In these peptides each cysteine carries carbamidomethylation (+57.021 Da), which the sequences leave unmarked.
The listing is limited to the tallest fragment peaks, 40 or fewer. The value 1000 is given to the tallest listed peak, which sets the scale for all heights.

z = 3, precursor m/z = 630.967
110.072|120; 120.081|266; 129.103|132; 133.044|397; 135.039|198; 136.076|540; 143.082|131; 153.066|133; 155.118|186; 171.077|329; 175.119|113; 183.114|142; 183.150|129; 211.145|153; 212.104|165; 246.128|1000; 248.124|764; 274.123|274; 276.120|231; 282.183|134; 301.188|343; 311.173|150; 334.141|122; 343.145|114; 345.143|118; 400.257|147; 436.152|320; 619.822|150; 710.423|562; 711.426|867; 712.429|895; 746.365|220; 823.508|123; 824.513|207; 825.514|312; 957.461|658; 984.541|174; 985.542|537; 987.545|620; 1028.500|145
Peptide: [Acetyl]-AGYFGDPLAPNPADKCR (prob. 35%) / anything else (prob. 65%)
Annotation: y1 at 175.119; y6 at 746.365; y8 at 957.461; y9 at 1028.500; y11^2 at 619.822; b2 at 171.077; b3 at 334.141; b2-H2O at 153.066; a2 at 143.082; int PLA at 282.183; imm. F at 120.081; imm. C(cam) at 133.044; imm. Y at 136.076

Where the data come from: The specimen is from Homo sapiens. Recorded for this sample: material: integrin adhesion complexes from keratinocytes; time: 72 h culture; extract: DTBP-crosslinked integrin adhesion complex isolation, in-gel trypsin digestion. enzyme=trypsin. The instrument used was Q Exactive HF.